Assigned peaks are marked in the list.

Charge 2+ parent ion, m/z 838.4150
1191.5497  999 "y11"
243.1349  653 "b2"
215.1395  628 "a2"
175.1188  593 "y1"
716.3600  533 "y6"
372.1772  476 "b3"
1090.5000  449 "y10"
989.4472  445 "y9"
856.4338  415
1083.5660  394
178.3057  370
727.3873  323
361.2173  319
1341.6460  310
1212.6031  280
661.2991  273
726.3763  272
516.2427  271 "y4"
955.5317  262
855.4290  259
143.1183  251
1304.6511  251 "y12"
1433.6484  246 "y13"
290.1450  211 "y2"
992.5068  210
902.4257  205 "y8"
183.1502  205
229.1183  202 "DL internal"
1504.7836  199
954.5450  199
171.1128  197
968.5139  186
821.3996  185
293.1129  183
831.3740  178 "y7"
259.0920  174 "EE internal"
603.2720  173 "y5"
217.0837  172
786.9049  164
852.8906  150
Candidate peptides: {"LEEITTSADLSPEDR": 0.90}
Modifications: none
Chemical formula: C69H114N18O30
Error: +12.3 ppm
Cleavages seen: 12 of 14
Residues the ladder does not order: L1-E2, P12-E13

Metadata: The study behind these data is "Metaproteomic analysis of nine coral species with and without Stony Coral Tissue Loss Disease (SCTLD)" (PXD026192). Digestion protease: trypsin. Acquisition instrument: Orbitrap Fusion Lumos.